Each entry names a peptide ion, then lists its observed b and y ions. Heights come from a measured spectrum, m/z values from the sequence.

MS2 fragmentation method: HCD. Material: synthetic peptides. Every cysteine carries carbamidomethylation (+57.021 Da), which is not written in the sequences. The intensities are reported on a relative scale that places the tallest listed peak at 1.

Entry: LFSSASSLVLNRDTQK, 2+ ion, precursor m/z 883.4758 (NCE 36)
[1505.792,0.486] (y14)
[1418.760,0.291] (y13)
[1331.728,0.408] (y12)
[1260.691,0.988] (y11)
[1173.659,0.702] (y10)
[1086.627,0.530] (y9)
[973.543,0.934] (y8)
[874.474,1.000] (y7)
[761.390,0.518] (y6)
[753.400,0.197] (y14²⁺)
[647.347,0.086] (y5)
[491.246,0.049] (y4)
[376.219,0.193] (y3)
[348.192,0.278] (b3)
[275.171,0.078] (y2)
[261.160,0.775] (b2)
[147.113,0.395] (y1)

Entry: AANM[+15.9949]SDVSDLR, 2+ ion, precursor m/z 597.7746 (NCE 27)
[1123.505,0.006] (y10)
[1052.468,0.117] (y9)
[1020.430,0.007] (b10)
[938.425,0.263] (y8)
[907.346,0.041] (b9)
[792.319,0.010] (b8)
[791.389,1.000] (y7)
[705.287,0.064] (b7)
[704.357,0.412] (y6)
[606.219,0.066] (b6)
[589.330,0.344] (y5)
[562.256,0.149] (y10²⁺)
[526.737,0.909] (y9²⁺)
[491.192,0.047] (b5)
[490.262,0.610] (y4)
[469.716,0.151] (y8²⁺)
[404.160,0.238] (b4)
[403.230,0.135] (y3)
[288.203,0.824] (y2)
[257.124,0.254] (b3)
[175.119,0.110] (y1)
[143.081,0.153] (b2)

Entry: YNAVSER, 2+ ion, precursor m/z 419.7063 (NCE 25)
[675.342,0.480] (y6)
[561.299,1.000] (y5)
[490.262,0.418] (y4)
[391.194,0.721] (y3)
[349.151,0.142] (b3)
[278.114,0.497] (b2)
[175.119,0.133] (y1)

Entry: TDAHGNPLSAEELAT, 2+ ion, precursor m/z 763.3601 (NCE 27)
[1406.655,0.013] (b14)
[1335.618,0.134] (b13)
[1309.638,0.010] (y13)
[1222.533,0.605] (b12)
[1093.491,0.201] (b11)
[964.448,0.164] (b10)
[930.478,0.024] (y9)
[893.411,0.178] (b9)
[806.379,0.401] (b8)
[720.341,0.009] (y7)
[703.831,0.097] (b14²⁺)
[693.295,0.032] (b7)
[668.312,0.219] (b13²⁺)
[633.309,0.015] (y6)
[611.770,1.000] (b12²⁺)
[596.242,0.404] (b6)
[562.272,0.013] (y5)
[547.249,0.592] (b11²⁺)
[482.728,0.128] (b10²⁺)
[482.199,0.054] (b5)
[447.209,0.081] (b9²⁺)
[433.229,0.034] (y4)
[425.178,0.070] (b4)
[403.693,0.050] (b8²⁺)
[347.151,0.013] (b7²⁺)
[304.187,0.045] (y3)
[288.119,0.105] (b3)
[217.082,0.013] (b2)
[191.103,0.194] (y2)
[120.066,0.086] (y1)

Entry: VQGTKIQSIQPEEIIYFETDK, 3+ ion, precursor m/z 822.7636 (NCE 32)
[1383.668,0.935] (y11)
[1286.615,0.225] (y10)
[1157.573,0.195] (y9)
[1083.616,0.350] (b10)
[1028.530,0.345] (y8)
[955.557,0.420] (b9)
[915.446,0.837] (y7)
[842.473,0.363] (b8)
[802.362,1.000] (y6)
[755.441,0.188] (b7)
[692.338,0.475] (y11²⁺)
[639.298,0.514] (y5)
[627.382,0.199] (b6)
[492.230,0.992] (y4)
[386.203,0.161] (b4)
[363.187,0.505] (y3)
[285.156,0.118] (b3)
[262.140,0.169] (y2)
[228.134,0.830] (b2)
[147.113,0.307] (y1)

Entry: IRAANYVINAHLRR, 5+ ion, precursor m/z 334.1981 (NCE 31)
[689.373,0.087] (b6)
[581.363,0.039] (y4)
[526.310,0.344] (b5)
[489.801,0.199] (y8²⁺)
[444.304,0.034] (y3)
[440.267,0.851] (y7²⁺)
[412.267,0.268] (b4)
[383.725,1.000] (y6²⁺)
[341.230,0.177] (b3)
[326.704,0.225] (y5²⁺)
[291.185,0.144] (y4²⁺)
[270.192,0.207] (b2)
[263.658,0.017] (b5²⁺)
[222.656,0.019] (y3²⁺)
[175.119,0.440] (y1)

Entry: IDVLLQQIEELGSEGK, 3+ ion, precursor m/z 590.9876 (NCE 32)
[1089.542,0.107] (y10)
[961.484,0.145] (y9)
[848.400,0.650] (y8)
[810.472,0.536] (b7)
[719.357,0.479] (y7)
[682.413,0.404] (b6)
[590.314,0.581] (y6)
[554.355,0.392] (b5)
[477.230,0.835] (y5)
[441.271,0.766] (b4)
[328.187,1.000] (b3)
[229.118,0.541] (b2)
[204.134,0.610] (y2)
[147.113,0.795] (y1)

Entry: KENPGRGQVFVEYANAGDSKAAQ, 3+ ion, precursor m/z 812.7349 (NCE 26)
[1341.691,0.118] (b12)
[1224.549,0.116] (y12)
[1212.648,0.068] (b11)
[1154.551,0.210] (y22²⁺)
[1145.564,0.352] (b22²⁺)
[1113.580,0.089] (b10)
[1095.506,0.201] (y11)
[1090.030,0.221] (y21²⁺)
[1074.527,0.085] (b20²⁺)
[1033.009,0.198] (y20²⁺)
[1010.480,0.219] (b19²⁺)
[966.964,0.273] (b18²⁺)
[966.512,0.089] (b9)
[932.443,0.342] (y10)
[909.450,0.082] (b17²⁺)
[880.939,0.429] (b16²⁺)
[867.443,0.136] (b8)
[861.406,0.534] (y9)
[845.421,0.482] (b15²⁺)
[788.399,0.704] (b14²⁺)
[752.881,0.620] (b13²⁺)
[747.363,0.331] (y8)
[739.385,0.154] (b7)
[676.326,0.487] (y7)
[671.349,1.000] (b12²⁺)
[619.305,0.116] (y6)
[606.828,0.631] (b11²⁺)
[557.294,0.417] (b10²⁺)
[548.257,0.075] (y11²⁺)
[504.278,0.254] (y5)
[483.759,0.264] (b9²⁺)
[434.225,0.052] (b8²⁺)
[417.246,0.116] (y4)
[372.188,0.125] (b3)
[218.114,0.139] (y2)
[147.076,0.521] (y1)

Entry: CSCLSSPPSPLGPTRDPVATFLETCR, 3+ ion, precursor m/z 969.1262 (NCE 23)
[1329.654,0.058] (y24²⁺)
[1249.639,0.159] (y23²⁺)
[1193.598,0.524] (y10)
[1193.097,0.462] (y22²⁺)
[1149.581,0.278] (y21²⁺)
[1114.527,0.029] (b21²⁺)
[1106.065,1.000] (y20²⁺)
[1057.539,0.105] (y19²⁺)
[1009.012,0.037] (y18²⁺)
[997.477,0.034] (y8)
[965.496,0.135] (y17²⁺)
[926.440,0.060] (y7)
[905.417,0.025] (b17²⁺)
[860.428,0.096] (y15²⁺)
[831.917,0.034] (y14²⁺)
[695.249,0.065] (b6)
[608.217,0.058] (b5)
[521.185,0.080] (b4)
[408.101,0.188] (b3)
[248.070,0.058] (b2)
[175.119,0.027] (y1)